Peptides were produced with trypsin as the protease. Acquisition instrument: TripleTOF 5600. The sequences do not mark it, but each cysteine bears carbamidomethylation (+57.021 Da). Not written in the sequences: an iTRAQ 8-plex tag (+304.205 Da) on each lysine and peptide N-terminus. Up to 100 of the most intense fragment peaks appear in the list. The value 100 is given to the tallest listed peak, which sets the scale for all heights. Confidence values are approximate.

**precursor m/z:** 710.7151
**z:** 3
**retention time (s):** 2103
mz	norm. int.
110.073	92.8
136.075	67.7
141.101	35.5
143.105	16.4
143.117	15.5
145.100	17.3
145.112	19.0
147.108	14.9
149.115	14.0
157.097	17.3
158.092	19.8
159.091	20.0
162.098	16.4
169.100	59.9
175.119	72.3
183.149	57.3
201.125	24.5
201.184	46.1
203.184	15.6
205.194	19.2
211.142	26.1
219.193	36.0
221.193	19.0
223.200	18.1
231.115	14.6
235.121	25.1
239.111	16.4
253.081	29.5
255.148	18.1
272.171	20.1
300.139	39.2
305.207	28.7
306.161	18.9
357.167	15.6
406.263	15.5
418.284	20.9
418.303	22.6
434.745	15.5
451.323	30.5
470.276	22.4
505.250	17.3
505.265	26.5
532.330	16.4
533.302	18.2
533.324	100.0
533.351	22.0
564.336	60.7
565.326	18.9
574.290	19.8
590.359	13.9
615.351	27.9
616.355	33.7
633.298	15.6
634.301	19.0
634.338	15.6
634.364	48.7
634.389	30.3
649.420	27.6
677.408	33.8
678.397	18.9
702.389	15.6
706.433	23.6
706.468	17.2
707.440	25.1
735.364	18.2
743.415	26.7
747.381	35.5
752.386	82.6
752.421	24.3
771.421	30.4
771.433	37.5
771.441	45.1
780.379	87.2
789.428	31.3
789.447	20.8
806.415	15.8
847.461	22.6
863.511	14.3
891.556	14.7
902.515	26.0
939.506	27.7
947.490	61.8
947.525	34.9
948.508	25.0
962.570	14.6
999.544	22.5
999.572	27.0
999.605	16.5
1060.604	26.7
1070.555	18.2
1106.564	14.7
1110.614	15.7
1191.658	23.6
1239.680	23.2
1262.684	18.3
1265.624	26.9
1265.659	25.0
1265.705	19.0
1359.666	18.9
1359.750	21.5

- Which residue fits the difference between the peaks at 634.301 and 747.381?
  The step is 113.080; leucine or isoleucine (L/I) has residue mass 113.084 and matches it.

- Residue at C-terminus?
  Residue: arginine (R).

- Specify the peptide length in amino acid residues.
  Residues: 17.

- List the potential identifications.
  LDTHPAMITVLEMGAAR, secure, 99%

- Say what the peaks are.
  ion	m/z
H immonium	110.073
y1-NH3	158.092
y1	175.119
internal PAM	300.139
b1	418.303
b5²⁺	434.745
y5	505.250
b2	533.324
b3-H2O	616.355
y6	634.301
b3	634.364
y7	747.381
b4	771.433
b6	939.506
y9	947.490
b7	1070.555
y12	1262.684

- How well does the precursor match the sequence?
  Theory gives m/z 710.7166; the error is then -2.1 ppm.

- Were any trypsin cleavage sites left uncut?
  None.

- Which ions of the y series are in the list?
  y1, y5, y6, y7, y9 and y12.